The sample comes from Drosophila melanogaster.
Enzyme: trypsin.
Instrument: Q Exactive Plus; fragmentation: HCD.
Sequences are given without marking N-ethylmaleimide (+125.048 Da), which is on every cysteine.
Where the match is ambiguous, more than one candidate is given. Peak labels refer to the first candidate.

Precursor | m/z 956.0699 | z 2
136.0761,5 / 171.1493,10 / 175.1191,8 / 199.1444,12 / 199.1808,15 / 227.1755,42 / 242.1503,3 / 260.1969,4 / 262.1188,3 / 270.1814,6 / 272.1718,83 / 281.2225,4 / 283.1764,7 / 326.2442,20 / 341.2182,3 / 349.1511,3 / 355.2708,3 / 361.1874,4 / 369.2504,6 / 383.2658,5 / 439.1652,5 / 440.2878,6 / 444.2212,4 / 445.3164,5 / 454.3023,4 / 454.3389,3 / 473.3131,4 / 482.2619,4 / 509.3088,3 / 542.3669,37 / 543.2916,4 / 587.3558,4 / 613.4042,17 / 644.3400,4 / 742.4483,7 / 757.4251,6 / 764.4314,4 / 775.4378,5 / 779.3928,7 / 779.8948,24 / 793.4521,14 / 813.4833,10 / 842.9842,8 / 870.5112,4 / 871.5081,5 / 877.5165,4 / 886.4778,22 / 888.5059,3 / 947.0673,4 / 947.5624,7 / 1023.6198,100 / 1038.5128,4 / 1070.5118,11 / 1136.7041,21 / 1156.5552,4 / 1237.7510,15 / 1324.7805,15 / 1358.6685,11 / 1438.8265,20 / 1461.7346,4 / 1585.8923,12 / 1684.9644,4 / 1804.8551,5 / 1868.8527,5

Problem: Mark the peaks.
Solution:
mz,ion
260.1969,y2 +LK
445.3164,y4 +GK
542.3669,y5 +P
613.4042,y6 +A
742.4483,y7 +E
813.4833,y8 +A
1023.6198,y10 +PI
1136.7041,y11 +L
1237.7510,y12 +T
1324.7805,y13 +S
1438.8265,y14 +N
1585.8923,y15 +F
793.4521,y15 2+
1684.9644,y16 +V
842.9842,y16 2+
227.1755,b2 +LL
326.2442,b3 +V
473.3131,b4 +F
587.3558,b5 +N
775.4378,b7 +ST
757.4251,b7-H2O
870.5112,b8-H2O
199.1808,a2
947.0673,p-H2O 2+
947.5624,p-NH3 2+
262.1188,int(FN)
283.1764,int(PGK)
349.1511,int(FNS)
361.1874,int(VFN)
482.2619,int(PIAEA)

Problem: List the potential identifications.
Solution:
  LLVFNSTLPIAEAPGKLK - 99%

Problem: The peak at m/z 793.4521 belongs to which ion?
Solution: The ion y15 2+ gives the peak at m/z 793.4521; it corresponds to the last 15 residues (FNSTLPIAEAPGKLK), charge 2+.

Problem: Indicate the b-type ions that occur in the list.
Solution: b2, b3, b4, b5 and b7.